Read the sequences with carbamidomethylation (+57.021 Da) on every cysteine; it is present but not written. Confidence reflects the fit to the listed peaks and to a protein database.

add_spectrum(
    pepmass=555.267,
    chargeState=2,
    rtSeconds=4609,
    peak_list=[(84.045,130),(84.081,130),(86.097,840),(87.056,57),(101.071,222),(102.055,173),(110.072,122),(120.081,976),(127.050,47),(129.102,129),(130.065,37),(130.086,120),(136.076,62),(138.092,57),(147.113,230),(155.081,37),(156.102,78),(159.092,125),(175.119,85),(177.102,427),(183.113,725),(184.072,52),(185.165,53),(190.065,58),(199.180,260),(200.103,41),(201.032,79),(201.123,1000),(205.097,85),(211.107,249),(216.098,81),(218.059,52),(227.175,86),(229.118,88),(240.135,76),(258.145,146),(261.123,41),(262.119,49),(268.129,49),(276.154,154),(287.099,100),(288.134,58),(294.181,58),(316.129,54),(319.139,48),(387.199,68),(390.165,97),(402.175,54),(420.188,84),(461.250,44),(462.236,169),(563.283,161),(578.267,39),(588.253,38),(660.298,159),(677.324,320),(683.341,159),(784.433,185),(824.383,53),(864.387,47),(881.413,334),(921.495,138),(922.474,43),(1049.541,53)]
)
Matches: {"EVGFNTWEK": 0.99}
Mods: none
Elemental formula: C51H72N12O16
Intensity explained: 59%
Cleavages seen: 7 of 8
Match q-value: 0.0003
Stretches of unproven order: E1-V2
Annotation: 201.123 is a2, 120.081 is immonium F, 177.102 is internal GF-CO, 881.413 is y7, 677.324 is y5, 211.107 is b2-H2O, 147.113 is y1, 102.055 is a1, 462.236 is y3, 563.283 is y4, 660.298 is y5-NH3, 276.154 is y2, 258.145 is a3, 84.081 is immonium K-NH3, 84.045 is immonium E-H2O, 129.102 is y1-H2O, 159.092 is immonium W, 130.086 is y1-NH3, 229.118 is b2, 205.097 is internal GF, 420.188 is internal GFNT, 216.098 is internal NT, 288.134 is internal TW, 87.056 is immonium N, 316.129 is internal WE, 402.175 is internal NTW, 824.383 is y6, 268.129 is b3-H2O, 262.119 is internal FN, 319.139 is internal GFN, 864.387 is y7-NH3

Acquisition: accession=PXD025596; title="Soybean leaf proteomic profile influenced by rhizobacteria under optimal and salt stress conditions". This one is from Glycine max. Sample conditions: material: leaf; setting: growth chamber, vermiculite; time: 28 days after planting. Enzyme: trypsin. The data come from Q Exactive HF.